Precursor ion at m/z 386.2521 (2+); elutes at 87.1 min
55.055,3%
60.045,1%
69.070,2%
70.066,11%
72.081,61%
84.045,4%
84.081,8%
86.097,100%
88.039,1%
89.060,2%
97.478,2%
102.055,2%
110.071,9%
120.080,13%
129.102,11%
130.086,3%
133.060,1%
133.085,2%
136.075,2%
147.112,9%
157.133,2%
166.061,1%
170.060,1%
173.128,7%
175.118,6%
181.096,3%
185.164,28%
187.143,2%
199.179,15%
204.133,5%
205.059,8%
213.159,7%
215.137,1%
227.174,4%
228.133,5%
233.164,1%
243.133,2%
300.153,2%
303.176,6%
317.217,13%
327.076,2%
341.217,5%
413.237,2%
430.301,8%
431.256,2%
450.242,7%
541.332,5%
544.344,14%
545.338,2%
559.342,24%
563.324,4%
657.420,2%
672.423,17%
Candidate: VLELGLK
Match probability: 0.98
Modified residues: none; Elemental formula: C36H66N8O10; Theoretical neutral mass: 770.4902 Da; Precursor mass error: -0.7 ppm; Explained intensity: 67%; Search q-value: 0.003; Source protein: mRNA 3'-end-processing protein RNA14 (RNA14, P25298); Observed mass: 770.490 Da
Peak labels: 72.08 = V immonium, 84.05 = E-H2O immonium, 84.08 = K-NH3 immonium, 86.10 = L/I immonium, 102.06 = E immonium, 129.10 = y1-H2O+, 130.09 = y1-NH3+, 147.11 = y1+, 185.16 = a2+, 213.16 = b2+, 215.14 = internal-LE-CO, 243.13 = internal-LE, 300.15 = internal-ELG, 317.22 = y3+, 413.24 = internal-LELG, 430.30 = y4+, 541.33 = y5-H2O+, 559.34 = y5+, 672.42 = y6+

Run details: Source species: Saccharomyces cerevisiae. Experimental condition: material: whole cell lysate, affinity pulldown eluate; medium: YPD; time: mid-exponential phase. Protease used: trypsin. Instrument used: Q Exactive.